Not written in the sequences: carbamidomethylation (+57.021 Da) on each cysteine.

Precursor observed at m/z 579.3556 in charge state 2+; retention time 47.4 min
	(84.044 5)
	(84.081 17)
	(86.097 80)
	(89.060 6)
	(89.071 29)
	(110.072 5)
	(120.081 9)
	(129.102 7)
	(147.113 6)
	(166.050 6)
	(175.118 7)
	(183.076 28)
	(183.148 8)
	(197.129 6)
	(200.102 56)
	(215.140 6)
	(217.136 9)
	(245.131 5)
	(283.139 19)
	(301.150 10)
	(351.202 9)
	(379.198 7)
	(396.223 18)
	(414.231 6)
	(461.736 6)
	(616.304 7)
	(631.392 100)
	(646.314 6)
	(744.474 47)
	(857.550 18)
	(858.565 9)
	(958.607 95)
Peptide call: AQTIIPLFVR
Confidence: very strong, 99%
Mods: none | Chemical formula: C55H92N14O13 | Error: -0.2 ppm | Share of listed intensity explained: 78% | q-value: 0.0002 | Neutral mass: 1156.697 Da | Residues the ladder does not order: A1-Q2, P6-V9
Peak labels: 84.04 (Imm-Q-NH3); 86.10 (Imm-L/I); 120.08 (Imm-F); 175.12 (y(1)+); 183.08 (b(2)-NH3+); 197.13 (internal TI-H2O); 200.10 (b(2)+); 215.14 (internal TI); 283.14 (b(3)-H2O+); 301.15 (b(3)+); 396.22 (b(4)-H2O+); 414.23 (b(4)+); 631.39 (y(5)+); 744.47 (y(6)+); 857.55 (y(7)+); 958.61 (y(8)+)

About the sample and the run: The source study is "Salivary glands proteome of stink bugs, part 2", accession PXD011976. Sampled organism(s): Nezara viridula. Conditions of this sample: material: salivary glands; sex and stage: mature female; extract: soluble protein extract, trypsin digest. Proteolysis: trypsin. Mass spectrometer used: Q Exactive Plus.